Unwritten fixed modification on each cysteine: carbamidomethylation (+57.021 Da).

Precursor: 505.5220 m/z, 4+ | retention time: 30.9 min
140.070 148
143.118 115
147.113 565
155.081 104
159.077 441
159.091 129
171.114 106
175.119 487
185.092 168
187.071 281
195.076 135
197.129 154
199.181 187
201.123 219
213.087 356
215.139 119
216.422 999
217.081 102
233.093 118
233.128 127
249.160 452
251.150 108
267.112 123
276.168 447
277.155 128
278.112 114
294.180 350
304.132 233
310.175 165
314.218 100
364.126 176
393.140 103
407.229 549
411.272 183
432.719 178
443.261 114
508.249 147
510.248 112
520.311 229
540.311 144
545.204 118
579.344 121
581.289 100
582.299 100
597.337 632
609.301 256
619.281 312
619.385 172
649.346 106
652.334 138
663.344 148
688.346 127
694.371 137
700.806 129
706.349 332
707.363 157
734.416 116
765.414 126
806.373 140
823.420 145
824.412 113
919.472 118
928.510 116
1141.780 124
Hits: {"KKGEPGPPDANGTLHLPYK": "confident"}
PTMs: none
Formula: C91H143N25O27
Calculated monoisotopic mass: 2018.0585 Da
Error: +0.2 ppm
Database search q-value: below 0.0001
Source protein: Ribosome binding protein 1 (RRBP1, F1MDC1)
Protein positions: 785-803
Organism: Bos taurus
Stretches of unproven order: K1-G3, P8-H15
Peak assignments: 147.113 y1, 310.175 y2, 314.218 b3, 407.229 y3, 443.261 b4, 520.311 y4, 540.311 b5, 597.337 b6, 663.344 y12(2+)

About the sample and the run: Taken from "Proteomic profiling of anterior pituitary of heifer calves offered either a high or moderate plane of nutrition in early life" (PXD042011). The analysed material came from Bos taurus. The study asks how an enhanced plane of nutrition in early life affects the anterior pituitary proteome of heifer calves. Calves were fed a high or moderate plane of nutrition from 3 to 21 weeks of age. Anterior pituitary tissue was then harvested for label-free proteomics. Conditions of this sample: material: anterior pituitary; time: 21 weeks of age. Cleaved with trypsin. The mass spectrometer used was Q Exactive HF, with HCD as the fragmentation method.